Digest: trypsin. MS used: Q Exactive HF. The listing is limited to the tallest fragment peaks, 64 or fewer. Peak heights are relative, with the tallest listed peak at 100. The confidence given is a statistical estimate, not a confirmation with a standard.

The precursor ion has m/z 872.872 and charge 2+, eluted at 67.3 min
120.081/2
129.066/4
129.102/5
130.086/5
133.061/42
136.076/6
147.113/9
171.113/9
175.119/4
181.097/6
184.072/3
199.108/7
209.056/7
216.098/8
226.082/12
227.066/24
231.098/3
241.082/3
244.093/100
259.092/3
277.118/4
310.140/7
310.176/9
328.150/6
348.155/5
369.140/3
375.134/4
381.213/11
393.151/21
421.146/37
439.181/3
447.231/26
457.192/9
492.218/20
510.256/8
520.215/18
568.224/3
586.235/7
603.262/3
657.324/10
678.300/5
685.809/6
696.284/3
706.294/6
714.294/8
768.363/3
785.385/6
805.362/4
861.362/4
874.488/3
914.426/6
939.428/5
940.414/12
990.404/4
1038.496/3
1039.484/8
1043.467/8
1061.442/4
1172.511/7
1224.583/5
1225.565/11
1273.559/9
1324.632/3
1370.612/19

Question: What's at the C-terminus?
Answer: Lysine, symbol K.

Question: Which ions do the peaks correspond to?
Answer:
mz,ion
147.113,y1 +K
310.176,y2 +Y
381.213,y3 +A
510.256,y4 +E
657.324,y5 +F
785.385,y6 +Q
914.426,y7 +E
1043.467,y8 +E
1172.511,y9 +E
1273.559,y10 +T
1370.612,y11 +P
685.809,y11 2+
244.093,b2 +DQ
375.134,b3 +M
129.102,y1-H2O
130.086,y1-NH3
768.363,y6-NH3
226.082,b2-H2O
227.066,b2-NH3
216.098,a2
171.113,internal-PT-CO
181.097,internal-PT-H2O
199.108,internal-PT
231.098,internal-TE
241.082,internal-EE-H2O
259.092,internal-EE
277.118,internal-FE
310.140,internal-PTE-H2O
328.150,internal-PTE
348.155,internal-FEA
457.192,internal-PTEE
586.235,internal-PTEEE
714.294,internal-PTEEEQ
120.081,F immonium
136.076,Y immonium

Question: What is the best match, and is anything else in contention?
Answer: DQMPTEEEQFEAYK (confidence 99%)

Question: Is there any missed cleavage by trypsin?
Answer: None present.

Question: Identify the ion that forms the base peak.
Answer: The signal at m/z 244.093 is annotated b2: the first 2 residues (DQ), charge 1+.

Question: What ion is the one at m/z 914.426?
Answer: What appears at m/z 914.426 is y7, namely the last 7 residues (EQFEAYK), charge 1+.

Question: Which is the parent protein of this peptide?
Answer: Phosphoenolpyruvate-protein phosphotransferase (ptsI, P51183), residues 307 to 320 (other genes whose proteins hold it: 4).